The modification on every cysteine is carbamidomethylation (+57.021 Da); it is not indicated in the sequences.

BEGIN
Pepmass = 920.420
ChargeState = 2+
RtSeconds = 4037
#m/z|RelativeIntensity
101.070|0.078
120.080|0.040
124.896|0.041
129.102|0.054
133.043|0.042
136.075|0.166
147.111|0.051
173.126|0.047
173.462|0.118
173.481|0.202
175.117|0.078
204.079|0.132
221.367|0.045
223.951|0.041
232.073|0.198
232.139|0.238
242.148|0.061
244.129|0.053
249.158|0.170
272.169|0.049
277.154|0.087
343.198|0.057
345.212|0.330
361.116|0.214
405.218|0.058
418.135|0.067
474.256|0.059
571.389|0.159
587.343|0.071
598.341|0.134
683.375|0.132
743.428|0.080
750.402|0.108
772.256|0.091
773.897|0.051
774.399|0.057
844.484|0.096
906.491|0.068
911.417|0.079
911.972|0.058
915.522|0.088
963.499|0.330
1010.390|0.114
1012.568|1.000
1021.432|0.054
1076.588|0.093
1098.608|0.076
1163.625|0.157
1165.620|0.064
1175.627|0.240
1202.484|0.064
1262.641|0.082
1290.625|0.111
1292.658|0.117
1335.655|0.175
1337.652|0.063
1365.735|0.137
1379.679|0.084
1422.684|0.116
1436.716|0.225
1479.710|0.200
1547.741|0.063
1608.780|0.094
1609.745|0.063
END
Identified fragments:
1012.568: y10
1175.627: y11
232.139: y2
361.116: b3
1479.710: y14
232.073: b2
1335.655: y12
136.075: Y immonium
571.389: y5
204.079: a2
1422.684: y13
844.484: y8
1608.780: y15
915.522: y9
743.428: y7
911.417: precursor-H2O++
175.117: y1
418.135: b4
133.043: a1
Best hit: CAEGSCYPATGDLLIGR (firm, 99%)
Molecular formula: C76H122N22O27S2 | Calculated mass: 1838.8291 Da | Explained intensity: 45% | Bonds covered: 12 of 16 | Species: Labeo rohita | Observed mass: 1838.825 Da

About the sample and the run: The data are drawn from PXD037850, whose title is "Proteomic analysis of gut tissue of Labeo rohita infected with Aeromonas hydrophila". Sample organism: Labeo rohita. SDS lysis, FASP trypsin digestion, C18 tip cleanup; 1 ug peptides on Easy-nLC 1200 with Orbitrap Fusion, 120 min gradient, DDA, label-free quantification. The protein sample was treated with trypsin for digestion. Spectra were acquired by HCD fragmentation; the instrument was Orbitrap Fusion.